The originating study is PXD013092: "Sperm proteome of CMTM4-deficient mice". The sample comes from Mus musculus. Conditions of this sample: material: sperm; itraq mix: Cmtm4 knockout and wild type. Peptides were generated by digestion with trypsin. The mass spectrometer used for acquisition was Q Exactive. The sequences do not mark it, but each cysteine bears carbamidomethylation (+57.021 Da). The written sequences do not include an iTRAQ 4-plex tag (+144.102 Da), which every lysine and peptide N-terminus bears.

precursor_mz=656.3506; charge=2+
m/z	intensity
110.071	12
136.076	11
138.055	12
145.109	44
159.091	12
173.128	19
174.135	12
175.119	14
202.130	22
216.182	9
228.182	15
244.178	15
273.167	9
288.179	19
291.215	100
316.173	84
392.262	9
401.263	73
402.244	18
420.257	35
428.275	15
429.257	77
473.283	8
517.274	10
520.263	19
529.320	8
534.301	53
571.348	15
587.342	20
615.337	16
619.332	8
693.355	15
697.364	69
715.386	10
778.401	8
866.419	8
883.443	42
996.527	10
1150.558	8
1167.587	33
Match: GNLWYNEK - confident, 99%
Calculated mass: 1310.6863 Da
Mass error: +0.3 ppm
Backbone bonds with an ion: 7 of 7
Protein match: Cation channel sperm-associated auxiliary subunit beta (Catsperb, A2RTF1)
Organism: Mus musculus
Stretches of unproven order: none
Peak identities: immonium Y at 136.076; cleaved tag at 145.109; immonium W at 159.091; a1 at 174.135; b1 at 202.130; a2 at 288.179; y1 at 291.215; b2 at 316.173; a3 at 401.263; y2-H2O at 402.244; y2 at 420.257; b3 at 429.257; y3-NH3 at 517.274; y3 at 534.301; a4 at 587.342; b4 at 615.337; y4 at 697.364; b5 at 778.401; y5-NH3 at 866.419; y5 at 883.443; y6 at 996.527